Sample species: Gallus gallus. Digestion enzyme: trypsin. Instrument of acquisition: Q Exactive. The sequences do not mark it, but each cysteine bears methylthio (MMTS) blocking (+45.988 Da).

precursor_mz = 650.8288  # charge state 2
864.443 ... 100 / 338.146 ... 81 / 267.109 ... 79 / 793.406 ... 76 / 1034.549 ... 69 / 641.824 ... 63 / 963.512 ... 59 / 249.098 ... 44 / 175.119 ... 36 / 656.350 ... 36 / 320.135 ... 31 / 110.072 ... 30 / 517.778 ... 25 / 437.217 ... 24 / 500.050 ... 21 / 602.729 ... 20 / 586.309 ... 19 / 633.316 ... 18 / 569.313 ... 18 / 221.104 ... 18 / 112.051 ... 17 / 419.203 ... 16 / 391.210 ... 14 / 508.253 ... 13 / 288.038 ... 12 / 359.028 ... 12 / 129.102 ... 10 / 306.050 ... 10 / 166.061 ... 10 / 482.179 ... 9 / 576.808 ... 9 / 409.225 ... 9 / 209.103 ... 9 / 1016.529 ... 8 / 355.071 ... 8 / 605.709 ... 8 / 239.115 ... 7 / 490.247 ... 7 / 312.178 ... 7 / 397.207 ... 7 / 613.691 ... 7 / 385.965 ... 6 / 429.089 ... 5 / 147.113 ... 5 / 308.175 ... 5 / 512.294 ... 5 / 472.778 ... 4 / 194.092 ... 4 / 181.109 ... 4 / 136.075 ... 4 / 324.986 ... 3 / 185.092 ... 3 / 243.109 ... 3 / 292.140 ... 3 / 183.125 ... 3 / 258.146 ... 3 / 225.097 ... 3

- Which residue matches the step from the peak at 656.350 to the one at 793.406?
  A gap of 137.056 fits histidine (H), residue mass 137.059.

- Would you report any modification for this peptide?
  Negative.

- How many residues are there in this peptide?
  12 residues.

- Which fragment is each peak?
  175.119 (y1+ +R); 312.178 (y2+ +H); 512.294 (y4+ +SL); 569.313 (y5+ +G); 656.350 (y6+ +S); 793.406 (y7+ +H); 397.207 (y7++); 864.443 (y8+ +A); 963.512 (y9+ +V); 1034.549 (y10+ +A); 517.778 (y10++); 586.309 (y11++ +H); 267.109 (b2+ +EH); 338.146 (b3+ +A); 437.217 (b4+ +V); 508.253 (b5+ +A); 1016.529 (y10-H2O+); 249.098 (b2-H2O+); 320.135 (b3-H2O+); 419.203 (b4-H2O+); 239.115 (a2+); 641.824 (p-H2O++); 181.109 (internal HA-CO); 209.103 (internal HA); 225.097 (internal HS); 258.146 (internal GSL); 110.072 (Imm-H)

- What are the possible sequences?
  #1 EHAVAHSGSLHR, 0.99